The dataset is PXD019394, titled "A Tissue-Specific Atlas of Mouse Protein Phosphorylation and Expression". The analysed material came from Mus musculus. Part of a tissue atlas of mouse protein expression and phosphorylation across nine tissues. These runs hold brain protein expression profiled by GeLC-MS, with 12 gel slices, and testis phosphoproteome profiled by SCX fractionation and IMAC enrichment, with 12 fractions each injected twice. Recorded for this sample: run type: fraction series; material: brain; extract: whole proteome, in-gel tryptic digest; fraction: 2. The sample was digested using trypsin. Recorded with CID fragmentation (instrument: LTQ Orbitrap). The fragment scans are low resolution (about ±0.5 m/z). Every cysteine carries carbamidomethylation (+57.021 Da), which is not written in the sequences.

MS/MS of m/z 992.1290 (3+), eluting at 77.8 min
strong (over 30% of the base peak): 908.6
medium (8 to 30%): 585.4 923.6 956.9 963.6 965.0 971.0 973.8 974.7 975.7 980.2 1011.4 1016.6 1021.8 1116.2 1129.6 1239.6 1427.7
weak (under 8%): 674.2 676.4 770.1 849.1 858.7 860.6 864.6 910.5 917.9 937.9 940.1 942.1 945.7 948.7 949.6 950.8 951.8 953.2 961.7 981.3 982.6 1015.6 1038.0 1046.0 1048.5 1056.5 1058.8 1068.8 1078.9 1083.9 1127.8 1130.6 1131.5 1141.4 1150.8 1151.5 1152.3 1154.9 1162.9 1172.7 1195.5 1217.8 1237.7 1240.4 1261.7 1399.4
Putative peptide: GEDPQFDQVISSM(+15.99)SSLSEYCLPSILR
P(correct): 90%
Share of listed intensity explained: 25% | Bond coverage: 8 of 25 | Source protein: Protein furry homolog (Fry, E9Q8I9) | Position in protein: 101-126 | Organism: Mus musculus | Observed mass: 2973.365 Da | Residues whose order the peaks leave open: G1-F6, D7-V9, S11-L16, C20-L21, P22-R26
Assigned peaks: 585.4 is y5+, 674.2 is b6+, 858.7 is y7+, 923.6 is y16++, 971.0 is y17-H2O++, 980.2 is y17++, 1016.6 is b9+, 1021.8 is y8+, 1129.6 is b10+, 1130.6 is b10+ isotope, 1150.8 is y9+, 1237.7 is y10+